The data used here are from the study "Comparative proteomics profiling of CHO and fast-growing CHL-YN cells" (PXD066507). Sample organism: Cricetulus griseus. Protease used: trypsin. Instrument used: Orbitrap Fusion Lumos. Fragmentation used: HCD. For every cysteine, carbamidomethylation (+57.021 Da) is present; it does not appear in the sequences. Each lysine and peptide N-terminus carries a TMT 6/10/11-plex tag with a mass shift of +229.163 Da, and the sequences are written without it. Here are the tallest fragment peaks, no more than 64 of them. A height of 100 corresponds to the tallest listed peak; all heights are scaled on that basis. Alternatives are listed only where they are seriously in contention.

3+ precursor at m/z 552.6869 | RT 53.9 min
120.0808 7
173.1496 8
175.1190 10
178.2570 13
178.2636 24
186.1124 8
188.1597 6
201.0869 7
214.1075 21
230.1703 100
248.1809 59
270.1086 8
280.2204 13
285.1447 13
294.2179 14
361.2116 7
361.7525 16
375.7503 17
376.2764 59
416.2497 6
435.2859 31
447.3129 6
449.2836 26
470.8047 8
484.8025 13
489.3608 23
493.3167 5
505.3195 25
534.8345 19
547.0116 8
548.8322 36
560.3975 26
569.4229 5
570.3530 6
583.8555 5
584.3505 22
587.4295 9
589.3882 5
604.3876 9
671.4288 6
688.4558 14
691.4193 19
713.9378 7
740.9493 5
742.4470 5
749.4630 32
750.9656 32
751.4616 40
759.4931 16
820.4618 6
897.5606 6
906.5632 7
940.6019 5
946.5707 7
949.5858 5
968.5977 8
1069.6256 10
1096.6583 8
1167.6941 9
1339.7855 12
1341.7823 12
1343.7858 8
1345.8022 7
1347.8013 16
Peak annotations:
120.08,imm. F
230.17,whole tag
294.22,b1^2
375.75,b2^2
376.28,y1
449.28,b3^2
484.80,b4^2
489.36,y2
547.01,precursor-NH3^3
548.83,b5^2
560.40,y3
584.35,b6^2
587.43,b1
671.43,y4-NH3
688.46,y4
759.49,y5
897.56,b3
906.56,y6
940.60,a4
968.60,b4
1069.63,y7
1096.66,b5
1167.69,b6
Candidates: {"KYFAQALK": "99%"}
PTMs: only the fixed ones
Molecular formula: C71[13C]12H133N14[15N]3O17
Monoisotopic mass: 1655.0379 Da
Mass error: +0.6 ppm
Bonds covered: 7 of 7
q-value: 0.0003